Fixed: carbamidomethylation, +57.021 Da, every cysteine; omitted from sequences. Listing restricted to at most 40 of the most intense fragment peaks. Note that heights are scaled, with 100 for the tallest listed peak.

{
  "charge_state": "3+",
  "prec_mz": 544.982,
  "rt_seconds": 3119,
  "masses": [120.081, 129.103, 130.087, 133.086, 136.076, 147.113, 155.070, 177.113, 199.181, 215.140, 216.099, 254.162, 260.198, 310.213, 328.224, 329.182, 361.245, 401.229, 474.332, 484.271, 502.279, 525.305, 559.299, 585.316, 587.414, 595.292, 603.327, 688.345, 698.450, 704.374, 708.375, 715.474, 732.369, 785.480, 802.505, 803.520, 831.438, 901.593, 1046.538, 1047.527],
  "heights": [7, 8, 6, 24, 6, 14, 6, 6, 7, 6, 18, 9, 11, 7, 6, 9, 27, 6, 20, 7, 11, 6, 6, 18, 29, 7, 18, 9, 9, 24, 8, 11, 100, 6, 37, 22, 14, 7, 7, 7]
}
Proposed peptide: RPFTTEVSQILTLK
How sure: 99%
Mods: none | Molecular formula: C74H125N19O22 | Calculated mass: 1631.9247 Da | Matched intensity: 79% | Backbone bonds with an ion: 12 of 13 | Measured neutral mass: 1631.924 Da
Marked peaks: 120.081 imm. F | 129.103 y1-H2O | 130.087 y1-NH3 | 147.113 y1 | 215.140 int LT | 216.099 int SQ | 254.162 b2 | 260.198 y2 | 310.213 int ILT-H2O | 328.224 int ILT | 329.182 int SQI | 361.245 y3 | 401.229 b3 | 474.332 y4 | 484.271 b4-H2O | 502.279 b4 | 585.316 b5-H2O | 587.414 y5 | 603.327 b5 | 698.450 y6-NH3 | 704.374 a6 | 715.474 y6 | 732.369 b6 | 785.480 y7-NH3 | 802.505 y7 | 831.438 b7 | 1046.538 b9

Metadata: The sample was obtained from Fusarium graminearum. The protein sample was treated with trypsin for digestion. Tandem mass spectra were obtained on Q Exactive.